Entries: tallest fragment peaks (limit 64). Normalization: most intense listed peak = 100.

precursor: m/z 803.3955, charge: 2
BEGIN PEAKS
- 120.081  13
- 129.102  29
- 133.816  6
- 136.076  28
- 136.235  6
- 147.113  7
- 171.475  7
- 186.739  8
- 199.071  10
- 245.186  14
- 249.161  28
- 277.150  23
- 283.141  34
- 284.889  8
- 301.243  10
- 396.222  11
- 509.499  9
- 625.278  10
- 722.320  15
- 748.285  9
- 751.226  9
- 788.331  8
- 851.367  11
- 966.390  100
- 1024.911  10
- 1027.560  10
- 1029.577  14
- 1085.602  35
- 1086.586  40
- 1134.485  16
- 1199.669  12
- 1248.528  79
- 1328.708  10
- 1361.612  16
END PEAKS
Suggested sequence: AFKEN[Deamidated]MEDPANIIL
P(correct): 0.80
Other contenders: something unlisted (0.20)
Observed mass: 1604.776 Da
Peaks accounted for:
966.390,b8
1248.528,b11
283.141,int(PAN)
1134.485,b10
1361.612,b12
722.320,b6
245.186,y2
120.081,imm F
851.367,b7

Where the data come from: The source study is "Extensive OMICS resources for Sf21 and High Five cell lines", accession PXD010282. Species in the dataset: Spodoptera frugiperda and Trichoplusia ni. Experimental condition: strain: High Five; material: cells; extract: tryptic peptides, high pH reversed-phase prefractionated; method: MaxQuant Andromeda peak list, HCD FTMS. Protease used: trypsin. Fragment peaks have been charge-reduced to 1+ wherever their charge could be determined.